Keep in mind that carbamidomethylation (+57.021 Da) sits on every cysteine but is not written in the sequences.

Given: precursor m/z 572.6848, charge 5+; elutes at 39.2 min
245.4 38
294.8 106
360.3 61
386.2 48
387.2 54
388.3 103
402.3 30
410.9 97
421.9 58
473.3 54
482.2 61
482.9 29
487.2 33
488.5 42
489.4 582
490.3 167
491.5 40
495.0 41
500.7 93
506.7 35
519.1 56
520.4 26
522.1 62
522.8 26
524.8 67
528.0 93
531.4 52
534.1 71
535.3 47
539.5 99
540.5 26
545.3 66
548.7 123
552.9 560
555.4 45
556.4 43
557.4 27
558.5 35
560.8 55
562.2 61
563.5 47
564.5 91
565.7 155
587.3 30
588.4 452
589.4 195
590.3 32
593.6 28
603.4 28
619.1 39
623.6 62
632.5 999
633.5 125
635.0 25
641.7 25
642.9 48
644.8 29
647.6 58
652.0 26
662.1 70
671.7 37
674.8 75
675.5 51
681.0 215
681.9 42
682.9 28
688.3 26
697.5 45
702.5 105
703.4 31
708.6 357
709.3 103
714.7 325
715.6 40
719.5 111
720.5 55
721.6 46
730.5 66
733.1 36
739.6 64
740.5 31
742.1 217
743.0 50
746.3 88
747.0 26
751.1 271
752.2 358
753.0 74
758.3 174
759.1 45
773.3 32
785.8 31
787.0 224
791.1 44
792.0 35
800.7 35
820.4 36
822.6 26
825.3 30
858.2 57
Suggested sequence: ENHPDVQINLHCHSTTGVTMVTLQK
Certainty: confident, 99%
Theoretical neutral mass: 2858.3803 Da
Precursor mass error: +2.5 ppm
Cleavages seen: 5 of 24
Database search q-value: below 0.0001
Source protein: Oxaloacetate decarboxylase (H641_04583, U1FCV3)
Position in protein: 196-220
Measured neutral mass: 2858.388 Da
Residues whose order the peaks leave open: E1-T15, T16-T19, L23-K25
Annotated peaks: 388.3 y3, 489.4 y4, 588.4 y5, 294.8 y5^2, 719.5 y6, 539.5 y10^2, 714.7 b19^3, 758.3 b20^3, 410.9 b7^2 or y7^2, 681.0 y18^3 or b18^3, 490.3 y4+i, 589.4 y5+i, 720.5 y6+i

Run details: Sample source (organism): Cutibacterium granulosum DSM 20700. The protease here was trypsin. Instrument = Orbitrap Fusion Lumos; fragmentation = CID. MS2 resolution: low (0.5 m/z tolerance).